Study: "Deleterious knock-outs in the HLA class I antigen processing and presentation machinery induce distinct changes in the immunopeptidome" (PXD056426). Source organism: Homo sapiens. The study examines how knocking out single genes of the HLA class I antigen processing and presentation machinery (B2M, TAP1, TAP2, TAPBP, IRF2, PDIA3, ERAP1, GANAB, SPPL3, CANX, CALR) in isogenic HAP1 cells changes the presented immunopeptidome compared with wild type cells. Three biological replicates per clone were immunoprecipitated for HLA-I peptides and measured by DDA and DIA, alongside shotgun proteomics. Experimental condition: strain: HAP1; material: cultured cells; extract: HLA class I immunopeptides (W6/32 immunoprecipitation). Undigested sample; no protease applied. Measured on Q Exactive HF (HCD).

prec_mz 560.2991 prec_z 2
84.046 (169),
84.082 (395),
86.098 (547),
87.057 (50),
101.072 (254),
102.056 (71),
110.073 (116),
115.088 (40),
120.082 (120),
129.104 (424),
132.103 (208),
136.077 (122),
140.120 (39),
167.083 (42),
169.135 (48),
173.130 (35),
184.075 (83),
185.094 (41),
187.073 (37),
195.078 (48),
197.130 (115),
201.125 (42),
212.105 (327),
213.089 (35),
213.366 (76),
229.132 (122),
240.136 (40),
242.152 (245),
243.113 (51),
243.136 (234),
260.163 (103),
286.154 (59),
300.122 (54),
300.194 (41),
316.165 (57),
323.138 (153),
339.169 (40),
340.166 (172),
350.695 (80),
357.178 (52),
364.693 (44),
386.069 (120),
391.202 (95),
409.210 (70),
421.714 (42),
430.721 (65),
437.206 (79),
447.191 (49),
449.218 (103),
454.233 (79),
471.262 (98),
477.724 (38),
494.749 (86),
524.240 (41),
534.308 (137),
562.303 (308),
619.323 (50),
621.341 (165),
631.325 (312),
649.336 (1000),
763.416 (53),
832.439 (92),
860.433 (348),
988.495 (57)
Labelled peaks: 84.046 (Imm-E-H2O) | 86.098 (Imm-L/I) | 87.057 (Imm-N) | 101.072 (Imm-Q) | 102.056 (Imm-E) | 132.103 (y1) | 136.077 (Imm-Y) | 167.083 (internal SP-H2O) | 173.130 (internal LS-CO) | 185.094 (internal SP) | 201.125 (internal LS) | 212.105 (internal PN) | 242.152 (y2-H2O) | 243.113 (internal NQ) | 243.136 (y2-NH3) | 260.163 (y2) | 286.154 (b2) | 316.165 (b5-H2O^2) | 340.166 (internal PNQ) | 357.178 (y3-NH3) | 364.693 (b6-H2O^2) | 421.714 (b7-H2O^2) | 430.721 (b7^2) | 449.218 (b3) | 454.233 (y4-NH3) | 471.262 (y4) | 494.749 (b8^2) | 534.308 (a4) | 562.303 (b4) | 621.341 (a5) | 631.325 (b5-H2O) | 649.336 (b5) | 832.439 (a7) | 860.433 (b7) | 988.495 (b8)
Call: REYLSPNQL
Probability correct: 0.99
Calculated monoisotopic mass: 1118.5720 Da | Precursor mass error: +10.4 ppm | Explained intensity: 68% | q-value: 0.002 | Protein: Ribosomal protein S6 kinase alpha-2 (RPS6KA2, Q15349) | Protein positions: 675-683 | Taxon: Homo sapiens | Residues whose order the peaks leave open: R1-E2, P6-N7